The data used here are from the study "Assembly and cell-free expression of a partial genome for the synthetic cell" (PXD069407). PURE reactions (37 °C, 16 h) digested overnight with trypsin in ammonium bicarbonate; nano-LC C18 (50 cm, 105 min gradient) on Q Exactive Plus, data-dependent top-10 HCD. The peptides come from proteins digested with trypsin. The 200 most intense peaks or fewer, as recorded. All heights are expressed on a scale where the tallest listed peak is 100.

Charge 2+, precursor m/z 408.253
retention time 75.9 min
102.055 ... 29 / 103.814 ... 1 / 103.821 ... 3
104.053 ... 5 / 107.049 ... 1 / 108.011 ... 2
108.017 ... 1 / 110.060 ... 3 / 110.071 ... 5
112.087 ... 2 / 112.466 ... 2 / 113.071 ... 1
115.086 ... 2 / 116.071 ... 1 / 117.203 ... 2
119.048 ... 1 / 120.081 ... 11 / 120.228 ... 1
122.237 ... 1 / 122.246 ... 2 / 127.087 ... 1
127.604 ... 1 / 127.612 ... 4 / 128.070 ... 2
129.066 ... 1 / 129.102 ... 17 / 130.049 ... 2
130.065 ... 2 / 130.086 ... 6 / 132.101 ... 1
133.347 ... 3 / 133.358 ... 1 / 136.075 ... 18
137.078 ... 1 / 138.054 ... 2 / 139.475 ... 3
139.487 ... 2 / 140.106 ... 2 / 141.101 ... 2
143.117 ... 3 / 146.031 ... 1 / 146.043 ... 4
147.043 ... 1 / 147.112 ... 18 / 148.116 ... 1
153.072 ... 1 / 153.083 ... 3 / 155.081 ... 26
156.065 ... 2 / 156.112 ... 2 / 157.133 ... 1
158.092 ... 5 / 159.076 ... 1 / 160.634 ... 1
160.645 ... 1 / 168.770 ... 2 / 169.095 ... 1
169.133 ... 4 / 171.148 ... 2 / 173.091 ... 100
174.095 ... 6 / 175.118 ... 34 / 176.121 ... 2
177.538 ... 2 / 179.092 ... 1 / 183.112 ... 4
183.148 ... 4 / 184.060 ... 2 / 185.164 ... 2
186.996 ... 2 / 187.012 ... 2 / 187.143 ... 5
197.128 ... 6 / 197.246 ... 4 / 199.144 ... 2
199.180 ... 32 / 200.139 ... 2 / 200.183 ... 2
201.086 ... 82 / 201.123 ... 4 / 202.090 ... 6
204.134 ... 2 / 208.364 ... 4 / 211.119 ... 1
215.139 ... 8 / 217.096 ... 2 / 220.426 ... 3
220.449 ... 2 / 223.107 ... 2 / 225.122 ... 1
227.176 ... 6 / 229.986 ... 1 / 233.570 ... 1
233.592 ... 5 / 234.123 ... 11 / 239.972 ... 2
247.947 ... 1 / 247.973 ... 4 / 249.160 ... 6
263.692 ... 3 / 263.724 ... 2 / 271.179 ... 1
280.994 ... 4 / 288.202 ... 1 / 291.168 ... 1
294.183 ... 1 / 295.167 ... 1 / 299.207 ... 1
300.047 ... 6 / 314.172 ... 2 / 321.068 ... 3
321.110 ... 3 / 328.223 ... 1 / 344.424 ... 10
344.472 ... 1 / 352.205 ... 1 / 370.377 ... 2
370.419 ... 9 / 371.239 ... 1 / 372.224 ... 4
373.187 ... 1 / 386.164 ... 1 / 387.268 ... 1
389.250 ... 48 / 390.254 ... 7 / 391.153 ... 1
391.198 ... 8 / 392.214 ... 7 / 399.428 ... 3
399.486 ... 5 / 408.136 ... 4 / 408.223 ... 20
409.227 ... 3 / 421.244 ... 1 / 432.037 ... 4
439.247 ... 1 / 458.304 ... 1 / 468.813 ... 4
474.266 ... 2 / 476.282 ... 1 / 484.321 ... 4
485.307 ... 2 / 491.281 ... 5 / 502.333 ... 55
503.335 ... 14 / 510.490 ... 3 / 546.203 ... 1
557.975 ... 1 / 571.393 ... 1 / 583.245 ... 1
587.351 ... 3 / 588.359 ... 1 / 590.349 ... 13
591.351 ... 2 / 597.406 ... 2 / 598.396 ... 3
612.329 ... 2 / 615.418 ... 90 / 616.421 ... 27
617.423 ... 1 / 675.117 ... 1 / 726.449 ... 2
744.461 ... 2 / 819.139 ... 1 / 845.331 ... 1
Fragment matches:
147.112,y1+
389.250,y3+
502.333,y4+
615.418,y5+
201.086,b2+
314.172,b3+
129.102,y1-H2O+
130.086,y1-NH3+
371.239,y3-H2O+
372.224,y3-NH3+
484.321,y4-H2O+
485.307,y4-NH3+
598.396,y5-NH3+
102.055,a1+
173.091,a2+
199.180,int LL-CO
227.176,int LL
148.116,y1+ M+1
174.095,a2+ M+1
200.183,int LL-CO M+1
202.090,b2+ M+1
390.254,y3+ M+1
503.335,y4+ M+1
616.421,y5+ M+1
617.423,y5+ M+2
Possible identities:
* EALLNKK - tentative
* AELLNKK - doubtful
Two adjacent residues could be the other way round.